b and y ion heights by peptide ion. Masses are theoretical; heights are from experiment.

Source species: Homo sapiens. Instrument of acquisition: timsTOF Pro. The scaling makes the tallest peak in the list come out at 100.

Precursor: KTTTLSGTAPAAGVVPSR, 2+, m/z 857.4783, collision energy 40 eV
331.198|42 b3
359.204|100 y3
432.245|12 b4
458.272|47 y4
545.329|91 b5
614.362|28 y6
632.361|25 b6
685.399|69 y7
689.383|35 b7
756.436|12 y8
790.430|63 b8
853.489|49 y9
861.468|46 b9
924.526|27 y10
1025.574|70 y11
1082.595|79 y12
1100.595|11 b12
1169.627|60 y13
1282.711|53 y14
1355.753|25 b15

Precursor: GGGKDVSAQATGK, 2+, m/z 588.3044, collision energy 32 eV
300.167|43 b4
305.182|100 y3
376.219|48 y4
415.194|74 b5
504.278|24 y5
514.262|79 b6
575.315|45 y6
601.294|42 b7
662.347|70 y7
672.331|42 b8
761.415|64 y8
800.390|57 b9
871.427|29 b10
876.442|46 y9
972.474|21 b11
1029.496|27 b12

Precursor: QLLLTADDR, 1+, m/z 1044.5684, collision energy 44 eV
242.150|65 b2
290.146|100 y2
355.234|87 b3
569.366|54 b5
577.258|15 y5
803.426|14 y7

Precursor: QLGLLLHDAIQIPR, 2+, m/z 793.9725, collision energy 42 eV
272.172|24 y2
299.171|100 b3
385.256|27 y3
412.255|70 b4
513.314|33 y4
525.340|29 b5
697.436|18 y6
812.462|26 y7
949.521|26 y8
1062.605|16 y9
1175.690|40 y10

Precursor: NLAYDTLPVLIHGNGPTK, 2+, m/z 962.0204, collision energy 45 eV
228.134|30 b2
299.171|100 b3
345.213|37 y3
402.235|83 y4
462.235|51 b4
516.278|11 y5
573.299|25 y6
577.262|9 b5
678.309|54 b6
710.358|89 y7
791.393|72 b7
823.442|50 y8
936.526|79 y9
987.515|62 b9
1035.595|21 y10
1132.647|79 y11
1245.731|22 y12
1346.779|27 y13
1624.869|10 y15
1695.906|41 y16

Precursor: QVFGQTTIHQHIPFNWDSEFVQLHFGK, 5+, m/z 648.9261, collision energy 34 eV
204.134|83 y2
228.134|70 b2
351.203|87 y3
375.203|48 b3
432.224|26 b4
488.262|48 y4
488.274|100 y8²⁺
552.795|52 y9²⁺
570.793|24 b10²⁺
596.311|70 y10²⁺
601.346|85 y5
639.323|52 b11²⁺
653.825|82 y11²⁺
695.865|48 b12²⁺
729.404|61 y6
744.391|29 b13²⁺
762.378|44 b7
828.473|47 y7
874.947|46 b15²⁺
877.420|39 y14²⁺
925.947|45 y15²⁺
975.541|26 y8
1104.584|85 y9
1191.616|39 y10
1256.606|11 b21²⁺
1306.643|37 y11

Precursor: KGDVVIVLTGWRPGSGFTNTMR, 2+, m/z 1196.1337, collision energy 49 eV
400.219|100 b4
499.287|26 b5
521.250|10 y4
612.372|32 b6
622.298|31 y5
711.440|14 b7
826.388|49 y7
925.572|10 b9
982.593|61 b10
1067.494|51 y10
1324.774|52 b12

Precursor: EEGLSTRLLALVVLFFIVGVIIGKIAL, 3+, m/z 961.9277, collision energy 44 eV
429.198|53 b4
444.318|26 y4
500.277|69 b9²⁺
501.340|30 y5
535.796|68 b10²⁺
592.338|78 b11²⁺
614.424|23 y6
617.278|12 b6
641.872|12 b12²⁺
691.406|64 b13²⁺
727.508|34 y7
747.948|67 b14²⁺
821.482|70 b15²⁺
826.576|36 y8
883.598|28 y9
895.017|100 b16²⁺
951.559|41 b17²⁺
982.666|29 y10
999.547|38 b9
1029.604|30 b19²⁺
1070.584|27 b10
1079.138|53 b20²⁺
1135.680|46 b21²⁺
1282.737|41 b12
1341.322|26 b25²⁺
1381.805|12 b13
1389.887|23 y13
1641.957|11 b15